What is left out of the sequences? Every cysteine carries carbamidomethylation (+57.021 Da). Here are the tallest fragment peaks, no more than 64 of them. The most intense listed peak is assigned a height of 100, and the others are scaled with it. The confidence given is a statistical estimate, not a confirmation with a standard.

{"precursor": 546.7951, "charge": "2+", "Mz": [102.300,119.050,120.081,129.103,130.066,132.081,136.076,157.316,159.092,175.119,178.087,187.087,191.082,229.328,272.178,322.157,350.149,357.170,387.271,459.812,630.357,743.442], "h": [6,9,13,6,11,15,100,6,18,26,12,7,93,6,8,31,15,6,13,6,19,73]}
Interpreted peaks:
m/z 175.119: y1 +R
m/z 387.271: y3 +VL
m/z 630.357: y5 +QD
m/z 743.442: y6 +L
m/z 350.149: b2 +YW
m/z 322.157: a2
m/z 136.076: Y immonium
m/z 159.092: W immonium
Top candidate: YWLQDVLR
Reliability: very strong
Competing matches: nothing close
Modified residues: none
Precursor error: -0.7 ppm
Explained intensity: 59%
Taxon: Cupriavidus necator
Precursor neutral mass: 1091.576 Da
Order not shown by the fragments: Y1-W2, Q4-D5, V6-L7

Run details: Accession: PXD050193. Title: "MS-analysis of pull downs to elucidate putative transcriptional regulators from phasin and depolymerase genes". Species sampled: Cupriavidus necator H16. Sample conditions: strain: Re2058/pCB113 (derived from H16); material: promoter pull-down eluate from crude protein extract; medium: mineral salts medium with canola oil and urea; treatment: promoter DNA pull-down. Protein cleavage by trypsin. Instrument for these spectra: Q Exactive HF. Fragment m/z values are singly charged equivalents where a charge could be assigned, and as recorded otherwise.